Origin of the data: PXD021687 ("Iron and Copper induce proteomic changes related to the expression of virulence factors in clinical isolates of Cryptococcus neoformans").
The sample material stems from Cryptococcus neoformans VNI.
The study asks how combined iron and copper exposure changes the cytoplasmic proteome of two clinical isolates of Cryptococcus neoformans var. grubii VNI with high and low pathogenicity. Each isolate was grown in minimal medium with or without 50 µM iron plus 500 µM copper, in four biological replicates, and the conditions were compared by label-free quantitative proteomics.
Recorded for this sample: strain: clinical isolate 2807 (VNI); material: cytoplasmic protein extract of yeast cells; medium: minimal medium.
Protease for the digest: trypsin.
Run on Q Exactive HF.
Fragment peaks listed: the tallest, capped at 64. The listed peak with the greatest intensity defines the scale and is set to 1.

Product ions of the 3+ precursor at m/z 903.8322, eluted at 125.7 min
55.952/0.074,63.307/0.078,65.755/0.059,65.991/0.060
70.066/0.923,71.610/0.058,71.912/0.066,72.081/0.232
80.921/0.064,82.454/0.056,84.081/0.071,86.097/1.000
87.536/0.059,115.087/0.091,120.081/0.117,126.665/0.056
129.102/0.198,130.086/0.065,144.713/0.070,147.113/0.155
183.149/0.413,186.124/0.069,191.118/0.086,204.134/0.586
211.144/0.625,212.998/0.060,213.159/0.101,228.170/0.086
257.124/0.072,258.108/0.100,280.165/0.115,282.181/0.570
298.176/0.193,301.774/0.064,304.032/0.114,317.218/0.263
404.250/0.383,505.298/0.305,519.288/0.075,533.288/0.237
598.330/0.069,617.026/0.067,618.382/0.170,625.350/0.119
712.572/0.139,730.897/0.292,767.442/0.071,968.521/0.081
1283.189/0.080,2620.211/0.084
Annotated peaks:
147.11: y1 +K
204.13: y2 +G
317.22: y3 +L
404.25: y4 +S
505.30: y5 +T
618.38: y6 +L
730.90: y14²⁺
598.33: b5
968.52: b9
533.29: b10²⁺ +P
625.35: b12²⁺ +LA
129.10: y1-H2O
130.09: y1-NH3
186.12: y2-H2O
183.15: int LP-CO
211.14: int LP
257.12: int QQ
258.11: int GEA
280.17: int PLS-H2O
282.18: int ALP
298.18: int PLS
70.07: Imm-P
84.08: Imm-K-NH3
86.10: Imm-L/I
120.08: Imm-F
Peptide: SFLHIGEALPLAPLSTSQQTLTSLGK (prob. 90%)
Elemental formula: C122H201N31O38; Precursor mass error: -0.0 ppm; Intensity explained: 78%; Backbone bonds with an ion: 10 of 25; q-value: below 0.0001; From protein: Presequence protease, mitochondrial (CNAG_01339, J9VMX9); Position in protein: 816-841; Species: Cryptococcus neoformans; Stretches of unproven order: S1-I5, G6-L9, L11-A12, P13-T20